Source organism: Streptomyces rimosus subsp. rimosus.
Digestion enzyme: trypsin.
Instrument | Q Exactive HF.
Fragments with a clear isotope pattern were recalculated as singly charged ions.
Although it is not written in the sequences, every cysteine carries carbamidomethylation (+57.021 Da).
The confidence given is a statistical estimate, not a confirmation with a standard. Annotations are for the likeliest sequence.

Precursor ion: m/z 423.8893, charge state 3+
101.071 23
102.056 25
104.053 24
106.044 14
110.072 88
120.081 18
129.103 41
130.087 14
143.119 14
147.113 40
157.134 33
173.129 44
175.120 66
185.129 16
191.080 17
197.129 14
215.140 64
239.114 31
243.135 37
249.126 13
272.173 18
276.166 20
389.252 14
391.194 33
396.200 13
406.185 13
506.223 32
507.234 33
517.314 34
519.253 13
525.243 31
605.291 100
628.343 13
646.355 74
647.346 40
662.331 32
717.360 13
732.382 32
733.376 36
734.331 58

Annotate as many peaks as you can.
110.072 is Imm-H; 646.355 is y5; 175.120 is y1; 517.314 is y4; 507.234 is b5-H2O; 239.114 is b2; 525.243 is b5; 102.056 is Imm-E; 101.071 is Imm-Q; 276.166 is y2; 389.252 is y3; 628.343 is y5-H2O; 406.185 is b4-H2O

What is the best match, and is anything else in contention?
HTGQTVEQITR
Conf.: 0.99